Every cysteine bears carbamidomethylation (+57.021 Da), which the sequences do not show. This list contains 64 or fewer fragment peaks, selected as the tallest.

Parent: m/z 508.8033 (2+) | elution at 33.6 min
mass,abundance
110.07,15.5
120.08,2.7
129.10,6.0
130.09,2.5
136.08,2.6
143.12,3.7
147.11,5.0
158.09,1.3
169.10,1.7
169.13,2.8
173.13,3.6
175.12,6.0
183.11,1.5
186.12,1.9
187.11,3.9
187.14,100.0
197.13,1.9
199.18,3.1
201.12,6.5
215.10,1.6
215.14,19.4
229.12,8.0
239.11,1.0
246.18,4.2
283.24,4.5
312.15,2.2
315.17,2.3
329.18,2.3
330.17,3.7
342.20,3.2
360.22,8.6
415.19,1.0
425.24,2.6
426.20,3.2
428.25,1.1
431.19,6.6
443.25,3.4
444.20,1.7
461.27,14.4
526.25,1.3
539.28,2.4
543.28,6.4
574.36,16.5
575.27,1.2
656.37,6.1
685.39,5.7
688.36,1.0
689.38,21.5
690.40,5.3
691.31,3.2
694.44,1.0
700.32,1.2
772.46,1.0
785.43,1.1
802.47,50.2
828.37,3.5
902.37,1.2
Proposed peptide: TIIDITNVK
Confidence in the match: high, 99%
Formula: C45H81N11O15
Precursor mass error: +0.7 ppm
Matched intensity: 72%
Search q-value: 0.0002
Source protein: Paramyosin (LOC409787, A0A7M7L7D3)
Location: 195-203
Order not shown by the fragments: T1-I2
Peaks accounted for: y1-H2O at 129.10; y1-NH3 at 130.09; y1 at 147.11; a2 at 187.14; b2-H2O at 197.13; ID-CO internal at 201.12; b2 at 215.14; ID internal at 229.12; y2 at 246.18; DIT-H2O internal at 312.15; TNV internal at 315.17; ITN internal at 329.18; DIT internal at 330.17; IID internal at 342.20; y3 at 360.22; b4-H2O at 425.24; ITNV internal at 428.25; b4 at 443.25; y4 at 461.27; y5 at 574.36; y6 at 689.38; y7-NH3 at 785.43; y7 at 802.47

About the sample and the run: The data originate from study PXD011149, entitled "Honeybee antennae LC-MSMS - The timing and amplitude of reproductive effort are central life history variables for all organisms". Source organism: Apis mellifera. The proteins were cleaved with trypsin. The data come from Q Exactive.